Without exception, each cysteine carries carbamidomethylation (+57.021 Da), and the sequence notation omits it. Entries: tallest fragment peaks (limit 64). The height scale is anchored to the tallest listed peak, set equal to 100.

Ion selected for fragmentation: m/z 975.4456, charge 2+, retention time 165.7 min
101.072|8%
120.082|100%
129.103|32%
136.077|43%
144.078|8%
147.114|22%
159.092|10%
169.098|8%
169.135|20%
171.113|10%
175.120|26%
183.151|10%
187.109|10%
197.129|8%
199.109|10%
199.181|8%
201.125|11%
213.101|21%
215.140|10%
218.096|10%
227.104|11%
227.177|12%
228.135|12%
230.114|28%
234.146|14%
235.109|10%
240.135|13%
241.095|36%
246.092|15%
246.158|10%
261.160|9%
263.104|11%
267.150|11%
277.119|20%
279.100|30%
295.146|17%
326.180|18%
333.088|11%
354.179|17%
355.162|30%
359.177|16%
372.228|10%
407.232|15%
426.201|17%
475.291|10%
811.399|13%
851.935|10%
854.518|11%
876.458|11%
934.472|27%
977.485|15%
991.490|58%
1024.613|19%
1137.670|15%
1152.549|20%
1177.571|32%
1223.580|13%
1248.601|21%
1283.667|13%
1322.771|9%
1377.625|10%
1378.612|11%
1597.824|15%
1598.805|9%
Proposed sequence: YDFFEAWGPVFESEAR
P(correct): 99%
Could also be: none
PTMs: none | Monoisotopic mass: 1948.8632 Da | Explained intensity: 32% | Cleavages seen: 7 of 15 | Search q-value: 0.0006 | Organism: Candida albicans | Precursor neutral mass: 1948.877 Da | Residues whose order the peaks leave open: Y1-D2, F3-E5, P9-E14
Ions assigned: [(120.08, "F immonium"), (991.49, "y9"), (136.08, "Y immonium"), (1177.57, "y10"), (279.10, "b2"), (934.47, "y8"), (175.12, "y1"), (1248.60, "y11"), (159.09, "W immonium"), (246.16, "y2")]

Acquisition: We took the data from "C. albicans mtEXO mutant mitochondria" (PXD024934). The sample was prepared from Candida albicans. Recorded for this sample: material: isolated mitochondria; extract: FASP trypsin digest. Protease: trypsin. Instrument used: LTQ Orbitrap Elite. Fragmentation used: HCD.